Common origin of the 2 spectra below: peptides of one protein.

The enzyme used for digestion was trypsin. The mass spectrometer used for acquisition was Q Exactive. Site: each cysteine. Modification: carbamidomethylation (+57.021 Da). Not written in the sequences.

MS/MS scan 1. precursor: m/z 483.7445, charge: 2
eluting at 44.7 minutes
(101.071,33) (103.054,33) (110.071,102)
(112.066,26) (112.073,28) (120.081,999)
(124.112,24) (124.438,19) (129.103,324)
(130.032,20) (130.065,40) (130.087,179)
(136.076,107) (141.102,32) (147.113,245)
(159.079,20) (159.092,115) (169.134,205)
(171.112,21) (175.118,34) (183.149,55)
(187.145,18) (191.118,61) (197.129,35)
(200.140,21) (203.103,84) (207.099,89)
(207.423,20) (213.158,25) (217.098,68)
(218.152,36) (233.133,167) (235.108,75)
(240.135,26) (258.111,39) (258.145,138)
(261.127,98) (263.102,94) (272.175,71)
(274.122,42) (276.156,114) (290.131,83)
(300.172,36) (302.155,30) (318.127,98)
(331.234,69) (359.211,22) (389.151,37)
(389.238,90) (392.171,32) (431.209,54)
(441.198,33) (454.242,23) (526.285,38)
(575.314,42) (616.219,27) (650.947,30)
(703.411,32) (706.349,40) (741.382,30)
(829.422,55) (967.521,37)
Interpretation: M(+15.99)LMWIEK (confidence 99%)
Matched peaks: y1-H2O+ at 129.103, y1-NH3+ at 130.087, y1+ at 147.113, Imm-W at 159.092, b2-CH4SO+ at 197.129, a2+ at 233.133, y2-H2O+ at 258.145, b2+ at 261.127, y2+ at 276.156, y3+ at 389.238, b3+ at 392.171, internal LMW at 431.209, y4+ at 575.314, y5+ at 706.349

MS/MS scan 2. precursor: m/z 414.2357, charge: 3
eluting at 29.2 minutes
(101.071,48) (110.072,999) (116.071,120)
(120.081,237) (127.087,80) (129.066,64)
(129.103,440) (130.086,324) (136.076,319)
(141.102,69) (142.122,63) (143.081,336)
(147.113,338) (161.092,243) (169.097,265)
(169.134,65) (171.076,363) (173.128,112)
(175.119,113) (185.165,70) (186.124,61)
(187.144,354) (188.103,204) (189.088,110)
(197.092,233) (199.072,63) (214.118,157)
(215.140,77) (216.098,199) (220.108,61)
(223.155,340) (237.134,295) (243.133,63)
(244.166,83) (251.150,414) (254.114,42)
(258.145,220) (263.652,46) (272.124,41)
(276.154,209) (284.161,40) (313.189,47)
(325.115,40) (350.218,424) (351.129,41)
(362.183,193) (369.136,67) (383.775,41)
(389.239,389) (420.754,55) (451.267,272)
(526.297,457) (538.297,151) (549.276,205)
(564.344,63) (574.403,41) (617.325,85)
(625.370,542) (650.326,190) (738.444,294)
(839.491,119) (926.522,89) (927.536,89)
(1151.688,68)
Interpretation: VNTSTIVHIEK (confidence 99%)
Matched peaks: Imm-H at 110.072, y1-H2O+ at 129.103, y1-NH3+ at 130.086, y1+ at 147.113, a2+ at 186.124, b2-NH3+ at 197.092, b2+ at 214.118, y2-H2O+ at 258.145, y4++ at 263.652, y2+ at 276.154, y5++ at 313.189, internal IVH at 350.218, y3+ at 389.239, internal TIVH at 451.267, y4+ at 526.297, y5+ at 625.370, y6+ at 738.444, y7+ at 839.491, y8+ at 926.522

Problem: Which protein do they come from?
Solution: Uncharacterized protein TP-0789 domain-containing protein (TPE_2750, S5ZRA6, Treponema pedis).

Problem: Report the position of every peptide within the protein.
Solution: MLMWIEK (182-188), VNTSTIVHIEK (233-243).

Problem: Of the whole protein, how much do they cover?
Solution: 7% of the sequence (18 out of 264 residues).